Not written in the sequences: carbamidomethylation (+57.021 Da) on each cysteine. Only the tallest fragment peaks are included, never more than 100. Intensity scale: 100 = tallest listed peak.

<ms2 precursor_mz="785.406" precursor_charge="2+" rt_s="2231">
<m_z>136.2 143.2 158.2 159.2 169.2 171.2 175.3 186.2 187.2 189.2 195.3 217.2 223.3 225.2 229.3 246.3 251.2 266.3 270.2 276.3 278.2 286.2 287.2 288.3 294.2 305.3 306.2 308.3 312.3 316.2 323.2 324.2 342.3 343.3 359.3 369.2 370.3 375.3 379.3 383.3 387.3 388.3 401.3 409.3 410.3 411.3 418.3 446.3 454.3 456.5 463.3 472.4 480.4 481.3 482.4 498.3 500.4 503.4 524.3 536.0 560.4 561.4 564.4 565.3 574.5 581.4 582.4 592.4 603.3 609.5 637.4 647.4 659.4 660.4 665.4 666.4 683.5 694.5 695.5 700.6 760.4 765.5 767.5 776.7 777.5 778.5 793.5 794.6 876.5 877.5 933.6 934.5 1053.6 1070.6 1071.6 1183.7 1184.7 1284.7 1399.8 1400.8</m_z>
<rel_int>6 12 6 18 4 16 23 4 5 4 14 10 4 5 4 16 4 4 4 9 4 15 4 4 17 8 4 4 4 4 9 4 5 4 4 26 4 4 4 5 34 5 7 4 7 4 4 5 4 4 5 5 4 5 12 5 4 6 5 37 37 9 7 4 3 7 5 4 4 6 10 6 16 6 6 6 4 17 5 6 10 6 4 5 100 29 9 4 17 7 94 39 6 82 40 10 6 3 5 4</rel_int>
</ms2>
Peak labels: 175.3: y1+ +R, 418.3: y3+ +NE, 581.4: y4+ +Y, 777.5: y6+ +PV, 876.5: y7+ +V, 933.6: y8+ +G, 1070.6: y9+ +H, 536.0: y9++, 1183.7: y10+ +I, 592.4: y10++, 1284.7: y11+ +T, 1399.8: y12+ +D, 171.2: b2+ +AV, 286.2: b3+ +D, 387.3: b4+ +T, 500.4: b5+ +I, 637.4: b6+ +H, 694.5: b7+ +G, 793.5: b8+ +V, 158.2: y1-NH3+, 401.3: y3-NH3+, 564.4: y4-NH3+, 760.4: y6-NH3+, 1053.6: y9-NH3+, 369.2: b4-H2O+, 482.4: b5-H2O+, 143.2: a2+, 359.3: a4+, 472.4: a5+, 609.5: a6+, 666.4: a7+, 765.5: a8+, 136.2: Imm-Y, 370.3: b4-H2O+ iso1, 388.3: b4+ iso1, 565.3: y4-NH3+ iso1, 695.5: b7+ iso1, 778.5: y6+ iso1, 794.6: b8+ iso1, 877.5: y7+ iso1, 934.5: y8+ iso1, 1071.6: y9+ iso1, 1184.7: y10+ iso1, 1400.8: y12+ iso1
Possible peptides:
* AVDTIHGVPVYNER	firm
PTMs: none; Matched intensity: 68%; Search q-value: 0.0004; Neutral mass: 1568.797 Da

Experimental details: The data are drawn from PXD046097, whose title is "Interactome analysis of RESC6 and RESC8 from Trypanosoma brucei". In terms of species, the sample is from Trypanosoma brucei. The study asks how the organizer protein RESC14 shapes protein interactions within the RNA editing substrate binding complex in Trypanosoma brucei mitochondria. RESC6 and RESC8 were TurboID-tagged in a RESC14 RNAi background, biotinylated mitochondrial proteins were pulled down with streptavidin, and the parental 29-13 cells served as the negative control. Sample details: strain: procyclic form 29-13; material: mitochondrial extract; extract: streptavidin pulldown of biotinylated proteins; genotype: RESC8-TurboID, RESC14 RNAi. Digestion was done with trypsin. MS/MS on Orbitrap Fusion Lumos, fragmentation by HCD. Fragment m/z values are accurate only to about 0.5.